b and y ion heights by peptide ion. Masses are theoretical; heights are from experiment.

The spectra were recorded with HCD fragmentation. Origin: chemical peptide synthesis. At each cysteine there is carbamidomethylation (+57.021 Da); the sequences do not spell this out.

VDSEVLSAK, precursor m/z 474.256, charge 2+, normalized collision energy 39
147.113 41 y1
215.103 48 b2
218.150 39 y2
302.135 2 b3
305.182 100 y3
418.266 58 y4
431.177 31 b4
517.334 32 y5
646.377 8 y6
733.409 28 y7
848.436 24 y8

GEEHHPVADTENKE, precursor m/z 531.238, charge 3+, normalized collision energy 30
148.060 48 y1
187.071 43 b2
276.155 62 y2
295.620 10 b5 2+
310.648 5 y5 2+
344.146 19 b6 2+
390.198 24 y3
393.680 76 b7 2+
429.199 33 b8 2+
453.173 19 b4
486.712 52 b9 2+
501.741 62 y9 2+
519.241 29 y4
537.236 33 b10 2+
570.270 14 y10 2+
590.232 100 b5
601.757 48 b11 2+
620.289 38 y5
638.799 14 y11 2+
658.779 14 b12 2+
687.284 5 b6
703.321 29 y12 2+
722.826 10 b13 2+
735.316 38 y6
786.353 19 b7
806.353 90 y7
857.390 10 b8
905.421 10 y8
972.417 10 b9
1002.474 19 y9

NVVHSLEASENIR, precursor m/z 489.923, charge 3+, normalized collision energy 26
175.119 14 y1
214.119 36 b2
266.148 2 y4 2+
269.143 2 b5 2+
288.203 11 y2
309.664 22 y5 2+
313.187 3 b3
325.685 3 b6 2+
345.182 12 y6 2+
390.206 16 b7 2+
402.246 59 y3
409.704 1 y7 2+
425.725 7 b8 2+
450.246 6 b4
469.241 5 b9 2+
531.289 87 y4
537.278 10 b5
578.291 24 y10 2+
618.321 100 y5
627.826 92 y11 2+
650.362 12 b6
677.360 16 y12 2+
689.358 69 y6
779.405 40 b7
818.400 23 y7
850.442 20 b8
931.484 7 y8
937.474 3 b9
1018.516 27 y9

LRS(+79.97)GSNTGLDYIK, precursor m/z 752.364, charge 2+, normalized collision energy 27
147.113 60 y1
260.197 39 y2
270.192 19 b2
423.260 60 y3
437.191 19 b3
538.287 17 y4
541.237 55 b10 2+
581.244 4 b5
622.769 27 b11 2+
679.311 6 b12 2+
695.822 12 y12 2+
708.393 14 y6
796.335 7 b7
809.440 7 y7
853.356 8 b8
923.483 7 y8
966.440 24 b9
1067.537 24 y10
1081.467 100 b10
1234.535 11 y11
1244.531 62 b11
1357.615 48 b12

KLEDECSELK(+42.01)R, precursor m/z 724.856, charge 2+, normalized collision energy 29
175.119 21 y1
242.186 18 b2
345.224 8 y2
371.229 15 b3
458.309 16 y3
486.256 28 b4
587.351 8 y4
615.298 8 b5
660.809 7 y10 2+
674.383 25 y5
775.329 4 b6
834.414 40 y6
862.361 2 b7
963.456 54 y7
991.404 6 b8
1078.483 56 y8
1104.488 5 b9
1207.526 100 y9
1274.593 8 b10
1320.610 63 y10

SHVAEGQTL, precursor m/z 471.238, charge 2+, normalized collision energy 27
132.102 46 y1
225.098 62 b2
233.150 89 y2
291.138 3 b6 2+
324.167 51 b3
355.167 7 b7 2+
395.204 30 b4
405.691 15 b8 2+
524.246 51 b5
581.268 34 b6
709.326 100 b7
810.374 31 b8

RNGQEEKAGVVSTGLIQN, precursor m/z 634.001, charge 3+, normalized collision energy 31
133.061 96 y1
261.119 46 y2
271.151 5 b2
374.203 8 y3
456.231 7 b4
457.228 3 b8 2+
535.273 12 b10 2+
584.807 17 b11 2+
628.323 20 b12 2+
678.847 8 b13 2+
707.358 70 b14 2+
763.900 100 b15 2+
820.442 34 b16 2+
842.411 8 b7
884.471 22 b17 2+
913.449 6 b8
1069.538 10 b10
1168.607 7 b11

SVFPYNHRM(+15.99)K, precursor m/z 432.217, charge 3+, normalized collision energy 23
187.108 13 b2
432.711 3 y6 2+
481.237 38 y7 2+
554.771 100 y8 2+
604.306 2 y9 2+
701.351 1 y5
864.414 2 y6

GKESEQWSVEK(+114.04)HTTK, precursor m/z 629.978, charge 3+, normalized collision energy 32
147.113 42 y1
186.124 90 b2
248.160 25 y2
315.166 45 b3
349.208 35 y3
364.706 13 y5 2+
402.198 13 b4
429.227 8 y6 2+
478.762 22 y7 2+
486.267 58 y4
522.278 24 y8 2+
531.241 14 b5
615.317 25 y9 2+
659.299 42 b6
728.405 54 y5
743.868 11 y11 2+
770.363 13 b12 2+
787.384 43 y12 2+
845.379 16 b7
851.905 67 y13 2+
857.448 100 y6
871.411 9 b14 2+
932.411 13 b8
956.516 52 y7
1043.548 87 y8
1229.627 33 y9

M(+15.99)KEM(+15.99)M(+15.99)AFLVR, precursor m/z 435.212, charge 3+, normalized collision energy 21
175.119 5 y1
194.139 2 y3 2+
267.674 8 y4 2+
274.187 18 y2
276.138 2 b2
276.611 6 b4 2+
303.192 1 y5 2+
350.129 30 b5 2+
376.710 5 y6 2+
385.648 34 b6 2+
387.271 72 y3
405.180 3 b3
450.228 2 y7 2+
459.182 7 b7 2+
514.749 2 y8 2+
534.340 100 y4
552.216 7 b4
578.796 13 y9 2+
605.377 28 y5
699.251 4 b5
752.412 3 y6
770.288 9 b6
917.357 2 b7

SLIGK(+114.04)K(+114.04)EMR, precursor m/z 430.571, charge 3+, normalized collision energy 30
175.119 19 y1
201.123 42 b2
306.159 29 y2
314.207 1 b3
339.174 2 y4 2+
428.256 1 b6 2+
435.202 25 y3
460.243 77 y5 2+
488.753 100 y6 2+
545.295 74 y7 2+
601.837 2 y8 2+
677.340 48 y4
919.478 12 y5
976.499 29 y6

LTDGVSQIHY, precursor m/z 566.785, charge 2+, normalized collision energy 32
182.081 3 y1
215.139 41 b2
319.140 92 y2
330.166 3 b3
387.187 7 b4
432.224 23 y3
486.256 2 b5
560.283 7 y4
647.315 70 y5
701.346 5 b7
746.383 12 y6
803.405 51 y7
918.432 100 y8
1019.479 46 y9